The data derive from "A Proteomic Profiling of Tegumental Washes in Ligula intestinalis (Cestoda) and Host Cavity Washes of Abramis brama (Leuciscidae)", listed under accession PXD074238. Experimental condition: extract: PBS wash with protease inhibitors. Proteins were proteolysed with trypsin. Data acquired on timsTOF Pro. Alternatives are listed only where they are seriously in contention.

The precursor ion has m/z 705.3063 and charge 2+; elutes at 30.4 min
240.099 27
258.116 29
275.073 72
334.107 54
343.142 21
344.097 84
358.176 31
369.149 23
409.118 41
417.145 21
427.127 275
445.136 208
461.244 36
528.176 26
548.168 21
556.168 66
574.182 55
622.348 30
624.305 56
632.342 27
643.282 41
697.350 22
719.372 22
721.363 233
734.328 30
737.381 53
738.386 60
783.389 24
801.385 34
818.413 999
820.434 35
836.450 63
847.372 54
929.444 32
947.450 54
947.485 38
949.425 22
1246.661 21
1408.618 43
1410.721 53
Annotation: b2 275.073, a3 334.107, b3-H2O 344.097, int PPY 358.176, b4-H2O 445.136, y4 461.244, b5-H2O 574.182, y5 624.305, y6 721.363, y7-NH3 801.385, y7 818.413, y8-H2O 929.444, y8 947.450
Likeliest peptide: (+27.99)-MDSTEPPYSQAR
How sure: 0.85
Next best: something else (prob. 0.15)
Modified residues: formylation on the N-terminus | Formula: C58H88N16O23S | Mass error: +3.7 ppm | Bonds covered: 6 of 11 | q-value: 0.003 | Precursor neutral mass: 1408.598 Da